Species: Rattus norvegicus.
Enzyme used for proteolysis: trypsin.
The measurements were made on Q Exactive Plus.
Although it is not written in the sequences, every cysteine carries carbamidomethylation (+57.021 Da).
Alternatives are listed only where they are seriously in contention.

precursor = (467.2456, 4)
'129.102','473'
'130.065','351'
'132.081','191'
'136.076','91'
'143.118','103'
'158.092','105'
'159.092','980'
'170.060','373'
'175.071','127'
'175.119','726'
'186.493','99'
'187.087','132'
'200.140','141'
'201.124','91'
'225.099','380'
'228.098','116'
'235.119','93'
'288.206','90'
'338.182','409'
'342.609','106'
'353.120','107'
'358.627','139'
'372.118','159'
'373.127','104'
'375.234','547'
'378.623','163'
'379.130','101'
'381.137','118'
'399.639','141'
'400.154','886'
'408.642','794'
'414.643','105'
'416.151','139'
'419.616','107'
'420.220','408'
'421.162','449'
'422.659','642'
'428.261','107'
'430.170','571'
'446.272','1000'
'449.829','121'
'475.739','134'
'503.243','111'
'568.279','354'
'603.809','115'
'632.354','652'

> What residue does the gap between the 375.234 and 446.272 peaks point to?
The peaks are 71.038 apart, matching alanine (A) with residue mass 71.037.

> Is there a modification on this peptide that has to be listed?
No modifications to list.

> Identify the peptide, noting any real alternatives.
SSAKEPVHNQGVWASLR, 99%

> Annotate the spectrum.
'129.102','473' none
'130.065','351' none
'132.081','191' none
'136.076','91' none
'143.118','103' none
'158.092','105' y1-NH3
'159.092','980' immonium W
'170.060','373' none
'175.071','127' b2
'175.119','726' y1
'186.493','99' none
'187.087','132' none
'200.140','141' none
'201.124','91' none
'225.099','380' none
'228.098','116' b3-H2O
'235.119','93' none
'288.206','90' y2
'338.182','409' none
'342.609','106' none
'353.120','107' none
'358.627','139' none
'372.118','159' none
'373.127','104' none
'375.234','547' y3
'378.623','163' none
'379.130','101' none
'381.137','118' none
'399.639','141' none
'400.154','886' none
'408.642','794' none
'414.643','105' none
'416.151','139' none
'419.616','107' none
'420.220','408' none
'421.162','449' none
'422.659','642' none
'428.261','107' y4-H2O
'430.170','571' none
'446.272','1000' y4
'449.829','121' none
'475.739','134' b9 2+
'503.243','111' b5
'568.279','354' b11 2+
'603.809','115' none
'632.354','652' y5

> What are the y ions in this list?
y1, y2, y3, y4 and y5.

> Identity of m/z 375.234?
mz=375.234; ion=y3; description=the last 3 residues (SLR), charge 1+

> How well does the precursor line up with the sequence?
The computed m/z is 467.2459; the error is therefore -0.6 ppm.

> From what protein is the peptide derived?
SET binding factor 2 (Sbf2, A0A8I6A009), residues 1310 to 1326.